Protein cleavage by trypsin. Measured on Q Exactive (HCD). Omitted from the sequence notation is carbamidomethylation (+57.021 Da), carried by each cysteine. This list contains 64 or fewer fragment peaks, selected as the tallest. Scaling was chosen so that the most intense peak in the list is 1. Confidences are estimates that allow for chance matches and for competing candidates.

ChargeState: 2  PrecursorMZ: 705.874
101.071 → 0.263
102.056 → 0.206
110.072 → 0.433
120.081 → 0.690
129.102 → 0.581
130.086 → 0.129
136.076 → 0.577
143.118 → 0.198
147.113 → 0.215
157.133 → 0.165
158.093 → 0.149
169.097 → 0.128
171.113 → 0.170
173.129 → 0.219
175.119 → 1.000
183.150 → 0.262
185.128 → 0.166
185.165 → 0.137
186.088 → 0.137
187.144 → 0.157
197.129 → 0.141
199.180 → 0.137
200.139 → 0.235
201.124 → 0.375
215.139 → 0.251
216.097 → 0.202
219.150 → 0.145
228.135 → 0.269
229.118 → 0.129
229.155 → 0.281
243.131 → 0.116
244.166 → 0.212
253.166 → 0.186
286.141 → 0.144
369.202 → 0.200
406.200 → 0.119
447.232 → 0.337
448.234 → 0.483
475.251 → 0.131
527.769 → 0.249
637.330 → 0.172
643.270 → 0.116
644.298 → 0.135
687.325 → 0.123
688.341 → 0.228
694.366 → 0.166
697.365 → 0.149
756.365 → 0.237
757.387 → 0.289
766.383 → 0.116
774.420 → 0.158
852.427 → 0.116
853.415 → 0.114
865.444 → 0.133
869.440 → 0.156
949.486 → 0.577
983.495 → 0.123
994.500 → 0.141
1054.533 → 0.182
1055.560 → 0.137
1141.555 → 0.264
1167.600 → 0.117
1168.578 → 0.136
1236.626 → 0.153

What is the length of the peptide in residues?
11 amino acid residues.

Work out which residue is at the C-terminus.
Arginine, symbol R.

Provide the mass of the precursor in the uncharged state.
It is 1409.733 Da, since (m/z − 1.00728) × 2 gives that value.

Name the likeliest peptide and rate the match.
1. LRFEVEYGLER: near certain

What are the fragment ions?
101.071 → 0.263 unknown
102.056 → 0.206 immonium E
110.072 → 0.433 unknown
120.081 → 0.690 immonium F
129.102 → 0.581 unknown
130.086 → 0.129 unknown
136.076 → 0.577 immonium Y
143.118 → 0.198 unknown
147.113 → 0.215 unknown
157.133 → 0.165 unknown
158.093 → 0.149 y1-NH3
169.097 → 0.128 unknown
171.113 → 0.170 unknown
173.129 → 0.219 unknown
175.119 → 1.000 y1
183.150 → 0.262 unknown
185.128 → 0.166 unknown
185.165 → 0.137 unknown
186.088 → 0.137 unknown
187.144 → 0.157 unknown
197.129 → 0.141 unknown
199.180 → 0.137 unknown
200.139 → 0.235 unknown
201.124 → 0.375 unknown
215.139 → 0.251 unknown
216.097 → 0.202 unknown
219.150 → 0.145 unknown
228.135 → 0.269 unknown
229.118 → 0.129 unknown
229.155 → 0.281 unknown
243.131 → 0.116 unknown
244.166 → 0.212 unknown
253.166 → 0.186 b2-NH3
286.141 → 0.144 unknown
369.202 → 0.200 unknown
406.200 → 0.119 unknown
447.232 → 0.337 unknown
448.234 → 0.483 unknown
475.251 → 0.131 unknown
527.769 → 0.249 unknown
637.330 → 0.172 y5
643.270 → 0.116 unknown
644.298 → 0.135 unknown
687.325 → 0.123 unknown
688.341 → 0.228 unknown
694.366 → 0.166 unknown
697.365 → 0.149 parent-NH3 2+
756.365 → 0.237 unknown
757.387 → 0.289 b6-NH3
766.383 → 0.116 unknown
774.420 → 0.158 b6
852.427 → 0.116 unknown
853.415 → 0.114 unknown
865.444 → 0.133 y7
869.440 → 0.156 unknown
949.486 → 0.577 unknown
983.495 → 0.123 unknown
994.500 → 0.141 b8
1054.533 → 0.182 unknown
1055.560 → 0.137 unknown
1141.555 → 0.264 y9
1167.600 → 0.117 unknown
1168.578 → 0.136 unknown
1236.626 → 0.153 b10

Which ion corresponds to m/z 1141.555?
Assignment for m/z 1141.555: y9, i.e. the last 9 residues (FEVEYGLER), charge 1+.

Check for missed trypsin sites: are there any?
Yes: after R2 (1 in all).

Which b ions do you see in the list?
b6, b8 and b10.